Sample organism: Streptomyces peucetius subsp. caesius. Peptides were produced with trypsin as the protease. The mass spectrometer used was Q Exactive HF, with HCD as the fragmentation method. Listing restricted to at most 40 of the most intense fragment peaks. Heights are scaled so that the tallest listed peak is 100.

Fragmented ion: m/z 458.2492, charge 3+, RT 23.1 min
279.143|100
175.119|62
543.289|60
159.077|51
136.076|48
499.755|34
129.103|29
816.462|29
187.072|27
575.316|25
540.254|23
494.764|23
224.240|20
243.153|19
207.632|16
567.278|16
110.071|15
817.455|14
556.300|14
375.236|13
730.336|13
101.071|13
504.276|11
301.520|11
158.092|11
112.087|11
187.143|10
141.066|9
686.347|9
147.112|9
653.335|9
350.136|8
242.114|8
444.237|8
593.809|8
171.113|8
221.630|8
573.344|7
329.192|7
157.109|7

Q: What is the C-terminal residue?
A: Arginine, written R.

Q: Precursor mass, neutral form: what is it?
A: 1371.726 Da, which is the difference m/z − 1.00728 multiplied by 3.

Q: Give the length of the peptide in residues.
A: Length: 11 residues.

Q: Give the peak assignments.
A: 101.071 [imm Q], 112.087 [imm R-17], 157.109 [b2^2], 158.092 [y1-17], 175.119 [y1], 221.630 [b3^2], 279.143 [b4^2], 375.236 [y3], 499.755 [b8^2], 504.276 [y4], 540.254 [b4-17], 556.300 [b9^2], 575.316 [y5], 653.335 [b5-17], 686.347 [y6-17], 816.462 [y7]

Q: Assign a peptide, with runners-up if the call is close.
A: {"RREDIQAEISR": "99%"}

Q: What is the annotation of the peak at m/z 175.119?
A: It is y1 at m/z 175.119: the last residue (R), charge 1+.

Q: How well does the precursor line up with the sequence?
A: Compared with the calculated m/z (458.2479), the error amounts to +2.8 ppm.